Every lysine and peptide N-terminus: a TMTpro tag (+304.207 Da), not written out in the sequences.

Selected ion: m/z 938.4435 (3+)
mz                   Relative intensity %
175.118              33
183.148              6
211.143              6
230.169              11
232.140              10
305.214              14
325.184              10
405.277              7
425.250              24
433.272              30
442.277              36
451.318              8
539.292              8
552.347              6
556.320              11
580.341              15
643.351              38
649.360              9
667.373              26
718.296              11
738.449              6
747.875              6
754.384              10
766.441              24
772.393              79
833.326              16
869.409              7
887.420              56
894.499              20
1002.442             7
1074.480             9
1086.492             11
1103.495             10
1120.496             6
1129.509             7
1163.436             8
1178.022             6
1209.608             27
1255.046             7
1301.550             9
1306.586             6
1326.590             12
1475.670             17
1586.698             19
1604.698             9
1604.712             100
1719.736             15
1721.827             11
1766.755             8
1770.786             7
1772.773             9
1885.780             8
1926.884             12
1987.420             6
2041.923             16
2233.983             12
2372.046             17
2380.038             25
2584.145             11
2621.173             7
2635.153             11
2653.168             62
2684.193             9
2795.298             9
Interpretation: QFSVQAEDERESTDDESNPLGR
Probability correct: 99%
Other candidates: none close
Formula: C109[13C]7H182N32[15N]2O47 | Calculated monoisotopic mass: 2812.3072 Da | Explained intensity: 73% | Bond coverage: 18 of 21 | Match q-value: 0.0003 | Source protein: E3 ubiquitin-protein ligase TRIP12 (Trip12, G5E870) | Position in protein: 1398-1419 | Species: Mus musculus | Observed mass: 2812.309 Da
Peak labels:
mz,ion
175.118,y1
183.148,int(PL-CO)
211.143,int(PL)
232.140,y2
305.214,whole tag
325.184,int(NPL)
405.277,a1
425.250,y4-NH3
433.272,b1
442.277,y4
539.292,y5-NH3
552.347,a2
556.320,y5
580.341,b2
643.351,y6
649.360,b3-H2O
667.373,b3
738.449,a4
747.875,b10²⁺
754.384,y7-H2O
766.441,b4
772.393,y7
869.409,y8-H2O
887.420,y8
894.499,b5
1002.442,y9
1103.495,y10
1120.496,b17-H2O²⁺
1129.509,b17²⁺
1209.608,b8
1301.550,y12-H2O
1475.670,y13
1586.698,y14-H2O
1604.712,y14
1719.736,y15
1926.884,b14
2041.923,b15
2233.983,y20
2372.046,b18
2621.173,b21-H2O

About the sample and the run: Material from Mus musculus was analysed. Sample details: strain: C57BL/6J; genotype: wild type; mixed in run: ages 6, 15, 24 and 30 months. Peptides were produced with trypsin as the protease. Instrument | Orbitrap Fusion Lumos.